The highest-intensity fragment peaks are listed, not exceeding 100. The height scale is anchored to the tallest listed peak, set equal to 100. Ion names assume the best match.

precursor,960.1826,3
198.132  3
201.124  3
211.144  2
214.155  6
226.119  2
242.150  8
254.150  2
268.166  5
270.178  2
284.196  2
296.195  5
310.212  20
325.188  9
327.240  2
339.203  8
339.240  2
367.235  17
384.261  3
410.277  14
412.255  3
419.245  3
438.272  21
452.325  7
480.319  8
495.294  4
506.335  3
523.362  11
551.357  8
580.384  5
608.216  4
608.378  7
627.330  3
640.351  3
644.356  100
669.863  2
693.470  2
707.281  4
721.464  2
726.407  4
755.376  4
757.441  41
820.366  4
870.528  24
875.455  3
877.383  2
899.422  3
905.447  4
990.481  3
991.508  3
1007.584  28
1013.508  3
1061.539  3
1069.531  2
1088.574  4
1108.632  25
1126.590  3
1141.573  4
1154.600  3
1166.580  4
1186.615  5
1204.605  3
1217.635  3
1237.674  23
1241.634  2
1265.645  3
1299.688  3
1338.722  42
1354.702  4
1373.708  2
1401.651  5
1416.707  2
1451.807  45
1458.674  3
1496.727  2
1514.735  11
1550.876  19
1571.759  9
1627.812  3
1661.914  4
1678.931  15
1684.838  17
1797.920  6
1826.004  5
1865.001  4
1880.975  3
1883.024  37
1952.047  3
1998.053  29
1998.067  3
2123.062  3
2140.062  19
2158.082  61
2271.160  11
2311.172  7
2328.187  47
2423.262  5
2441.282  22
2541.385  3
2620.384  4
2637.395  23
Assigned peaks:
internal LP	211.144
a(3)	214.155
internal PGA	226.119
b(3)	242.150
internal GLP	268.166
internal LGI	284.196
internal LPV	310.212
b(4)	339.203
internal GLPV	367.235
a(5)	410.277
y(3)	419.245
b(5)	438.272
internal PVLGI	480.319
a(6)	523.362
b(6)	551.357
a(7)	580.384
b(7)	608.378
y(6)-NH3	627.330
internal PVLGIC[Carbamidomethyl]	640.351
y(6)	644.356
y(12)++	669.863
a(8)	693.470
b(8)	721.464
y(13)++	726.407
y(7)	757.441
y(8)	870.528
y(9)	1007.584
y(10)	1108.632
b(23)-NH3++	1186.615
y(11)	1237.674
y(12)	1338.722
y(13)	1451.807
y(14)	1550.876
y(15)-NH3	1661.914
y(15)	1678.931
y(16)	1826.004
y(17)-H2O	1865.001
y(17)	1883.024
y(18)	1998.053
y(19)-H2O	2140.062
y(19)	2158.082
y(20)	2271.160
y(21)-NH3	2311.172
y(21)	2328.187
y(22)-H2O	2423.262
y(22)	2441.282
y(24)-NH3	2620.384
y(24)	2637.395
Peptide call: AGLPVLGIC[Carbamidomethyl]N[Deamidated]GFQVLTETHLLPGAMLR
Estimated probability: 98%
Other contenders: none close
PTMs: carbamidomethylation on C9 and deamidation on N10
Chemical formula: C129H212N34O36S2
Precursor mass error: +0.5 ppm
Protein: Phosphoribosylformylglycinamidine synthase subunit PurQ (purQ, A0ABY3Z311)
Location: 79-105
Measured neutral mass: 2877.526 Da

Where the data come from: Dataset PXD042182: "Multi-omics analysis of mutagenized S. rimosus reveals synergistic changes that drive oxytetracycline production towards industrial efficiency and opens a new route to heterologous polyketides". Source species: Streptomyces rimosus subsp. rimosus. The sample: material: cells. Proteins were cut into peptides with trypsin. Spectra from Q Exactive HF. The software merged each recognised isotope cluster into one peak at charge 1.